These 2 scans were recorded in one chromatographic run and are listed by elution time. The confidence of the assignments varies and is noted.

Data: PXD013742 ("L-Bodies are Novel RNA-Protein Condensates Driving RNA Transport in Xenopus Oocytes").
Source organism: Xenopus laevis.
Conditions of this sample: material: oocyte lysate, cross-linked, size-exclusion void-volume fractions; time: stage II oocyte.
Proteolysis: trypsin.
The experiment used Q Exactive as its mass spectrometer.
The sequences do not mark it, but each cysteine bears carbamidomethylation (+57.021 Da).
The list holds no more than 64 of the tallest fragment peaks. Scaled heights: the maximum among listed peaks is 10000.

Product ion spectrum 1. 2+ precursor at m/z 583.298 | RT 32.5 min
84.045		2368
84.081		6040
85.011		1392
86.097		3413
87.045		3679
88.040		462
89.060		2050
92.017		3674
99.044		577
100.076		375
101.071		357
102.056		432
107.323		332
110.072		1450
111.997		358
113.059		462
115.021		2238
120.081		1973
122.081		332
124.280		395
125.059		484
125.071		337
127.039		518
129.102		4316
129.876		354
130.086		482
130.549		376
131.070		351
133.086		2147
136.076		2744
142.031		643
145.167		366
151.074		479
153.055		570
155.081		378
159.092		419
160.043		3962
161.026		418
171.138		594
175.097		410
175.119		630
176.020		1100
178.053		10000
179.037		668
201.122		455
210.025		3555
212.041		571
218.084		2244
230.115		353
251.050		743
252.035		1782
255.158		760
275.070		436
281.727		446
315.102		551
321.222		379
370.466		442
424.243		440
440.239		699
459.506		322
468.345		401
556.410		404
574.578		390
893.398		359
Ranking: unidentified

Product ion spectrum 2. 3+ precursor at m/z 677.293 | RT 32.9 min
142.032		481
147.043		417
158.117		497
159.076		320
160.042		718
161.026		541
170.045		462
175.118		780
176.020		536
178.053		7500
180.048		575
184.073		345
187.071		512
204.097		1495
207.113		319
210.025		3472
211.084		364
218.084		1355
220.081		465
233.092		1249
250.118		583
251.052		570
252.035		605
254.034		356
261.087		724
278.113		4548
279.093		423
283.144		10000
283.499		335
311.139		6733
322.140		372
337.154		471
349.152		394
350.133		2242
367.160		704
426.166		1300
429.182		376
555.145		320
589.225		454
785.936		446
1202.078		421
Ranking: none found